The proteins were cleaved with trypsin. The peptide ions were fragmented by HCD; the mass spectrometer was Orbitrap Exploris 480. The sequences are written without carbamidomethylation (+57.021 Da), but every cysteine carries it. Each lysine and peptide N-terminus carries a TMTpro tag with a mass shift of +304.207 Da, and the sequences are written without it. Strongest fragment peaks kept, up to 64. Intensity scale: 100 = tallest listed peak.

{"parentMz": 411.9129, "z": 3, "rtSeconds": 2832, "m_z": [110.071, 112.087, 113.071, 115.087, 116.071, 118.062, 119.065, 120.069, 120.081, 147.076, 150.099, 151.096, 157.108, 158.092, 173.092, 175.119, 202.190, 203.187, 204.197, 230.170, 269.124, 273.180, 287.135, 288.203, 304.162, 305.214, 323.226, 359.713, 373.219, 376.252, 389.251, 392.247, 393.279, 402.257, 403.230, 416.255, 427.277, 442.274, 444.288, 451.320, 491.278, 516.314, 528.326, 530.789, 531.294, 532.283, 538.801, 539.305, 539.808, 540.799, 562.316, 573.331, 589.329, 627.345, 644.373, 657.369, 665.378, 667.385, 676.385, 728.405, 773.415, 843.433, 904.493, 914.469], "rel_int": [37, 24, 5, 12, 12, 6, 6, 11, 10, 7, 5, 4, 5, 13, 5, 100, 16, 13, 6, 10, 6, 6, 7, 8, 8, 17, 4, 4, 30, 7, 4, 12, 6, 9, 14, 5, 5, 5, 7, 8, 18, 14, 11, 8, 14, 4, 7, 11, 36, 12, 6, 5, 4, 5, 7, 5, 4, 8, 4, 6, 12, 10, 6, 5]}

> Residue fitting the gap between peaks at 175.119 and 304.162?
Subtraction gives 129.043, which matches the residue mass of glutamate (E) (129.043).

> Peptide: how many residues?
Number of residues: 7.

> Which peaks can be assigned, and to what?
ion	m/z
R-NH3 immonium	112.09
y1-H2O	157.11
y1-NH3	158.09
y1	175.12
y2-NH3	287.14
y2	304.16
intact tag	305.21
b3²⁺	359.71
y3	403.23
b4²⁺	416.26
y4	516.31
b2-NH3	573.33
y5-NH3	627.35
y5	644.37
y6	773.42

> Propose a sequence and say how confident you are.
REQLVER [99%]

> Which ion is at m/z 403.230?
The signal at m/z 403.230 is annotated y3: the last 3 residues (VER), charge 1+.

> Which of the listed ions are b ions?
b3 and b4.

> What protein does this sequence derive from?
DISP complex protein LRCH3 (LRCH3, Q96II8), residues 472 to 478.